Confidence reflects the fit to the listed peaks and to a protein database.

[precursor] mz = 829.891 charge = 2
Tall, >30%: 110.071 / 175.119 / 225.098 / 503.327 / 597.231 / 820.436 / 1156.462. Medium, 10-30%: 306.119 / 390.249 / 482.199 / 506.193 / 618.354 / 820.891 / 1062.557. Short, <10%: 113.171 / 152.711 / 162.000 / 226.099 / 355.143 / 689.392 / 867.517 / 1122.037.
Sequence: HSEQDELMADISKR (prob. 70%) / HSEQN(+0.98)ELMADISKR (prob. 20%)
The evidence is split between these peptides.
Measured neutral mass: 1657.767 Da
Fragment assignments, assuming the first: 110.071 (imm H), 175.119 (y1), 225.098 (b2), 390.249 (y3), 482.199 (b4), 503.327 (y4), 597.231 (b5), 618.354 (y5), 689.392 (y6), 820.436 (y7), 820.891 (p-H2O(2+)), 1062.557 (y9), 1156.462 (b10)

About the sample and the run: The sample originates from Homo sapiens. The proteins were cleaved with trypsin. The method of fragmentation was HCD.